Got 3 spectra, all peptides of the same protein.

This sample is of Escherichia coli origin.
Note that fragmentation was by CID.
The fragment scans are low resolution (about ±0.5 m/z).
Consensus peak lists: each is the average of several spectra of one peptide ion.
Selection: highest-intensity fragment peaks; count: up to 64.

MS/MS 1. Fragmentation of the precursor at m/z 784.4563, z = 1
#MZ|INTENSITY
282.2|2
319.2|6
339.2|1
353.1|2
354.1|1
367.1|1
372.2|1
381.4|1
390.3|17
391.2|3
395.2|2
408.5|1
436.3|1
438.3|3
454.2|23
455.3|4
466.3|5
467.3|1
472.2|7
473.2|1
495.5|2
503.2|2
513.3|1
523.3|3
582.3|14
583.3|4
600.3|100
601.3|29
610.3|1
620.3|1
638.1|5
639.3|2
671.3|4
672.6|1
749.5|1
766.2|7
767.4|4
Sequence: LAPIAGDK
Posterior probability: 99%
Peak identities: y6 = 600.3, y6 iso1 = 601.3, y4 = 390.3, y6-H2O = 582.3, b5 = 466.3, y6-H2O iso1 = 583.3, y7 = 671.3, b6 = 523.3, y4 iso1 = 391.2, b5 iso1 = 467.3

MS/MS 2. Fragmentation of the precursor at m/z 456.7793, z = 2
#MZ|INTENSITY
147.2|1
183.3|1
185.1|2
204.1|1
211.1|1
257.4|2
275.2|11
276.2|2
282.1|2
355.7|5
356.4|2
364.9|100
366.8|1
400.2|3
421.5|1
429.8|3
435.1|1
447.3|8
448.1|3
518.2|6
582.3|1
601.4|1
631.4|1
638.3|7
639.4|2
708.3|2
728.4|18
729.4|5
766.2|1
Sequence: LAPIAGDKK
Posterior probability: 99%
Peak identities: y7^2 = 364.9, y7 = 728.4, y2 = 275.2, y4 = 447.3, b7 = 638.3, y5 = 518.2, y7-H2O^2 = 355.7, y7 iso1 = 729.4, y8^2 = 400.2, y4 iso1 = 448.1, b2 = 185.1, b7 iso1 = 639.4

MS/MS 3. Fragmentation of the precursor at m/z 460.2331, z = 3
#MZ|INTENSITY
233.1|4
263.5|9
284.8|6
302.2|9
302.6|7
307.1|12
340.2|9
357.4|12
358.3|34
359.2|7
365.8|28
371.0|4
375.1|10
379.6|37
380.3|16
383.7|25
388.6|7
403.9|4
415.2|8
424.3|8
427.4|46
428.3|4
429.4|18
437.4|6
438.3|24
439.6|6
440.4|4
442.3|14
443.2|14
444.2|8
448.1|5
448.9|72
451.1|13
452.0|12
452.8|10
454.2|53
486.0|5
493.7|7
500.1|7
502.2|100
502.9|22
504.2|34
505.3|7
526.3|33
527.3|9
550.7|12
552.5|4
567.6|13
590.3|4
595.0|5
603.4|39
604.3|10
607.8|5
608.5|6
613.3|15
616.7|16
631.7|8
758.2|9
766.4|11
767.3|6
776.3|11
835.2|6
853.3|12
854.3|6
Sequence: KNDPASYVEVEK
Posterior probability: 99%
Peak identities: parent-H2O^3 = 454.2, y7^2 = 427.4, y5 = 603.4, b3 = 358.3, y4 = 504.2, b5 = 526.3, y6^2 = 383.7, b8^2 or b4-NH3 = 438.3, b8-H2O^2 = 429.4, b11^2 or y11-H2O^2 = 616.7, b6 = 613.3, b6^2 = 307.1, y7 = 853.3, b7 = 776.3, y6 = 766.4, y3 = 375.1, y5 iso1 = 604.3, b3-H2O = 340.2, b5 iso1 = 527.3, y5^2 = 302.2, b3 iso1 = 359.2, y4 iso1 = 505.3, y6 iso1 = 767.3, y7 iso1 = 854.3, b10^2 = 552.5

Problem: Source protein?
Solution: 2',3'-cyclic-nucleotide 2'-phosphodiesterase/3'-nucleotidase (cpdB, P08331).

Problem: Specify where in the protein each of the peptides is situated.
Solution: KNDPASYVEVEK (415-426), LAPIAGDK (595-602), LAPIAGDKK (595-603).

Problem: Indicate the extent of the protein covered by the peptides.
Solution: They cover 21 of 647 residues (3%).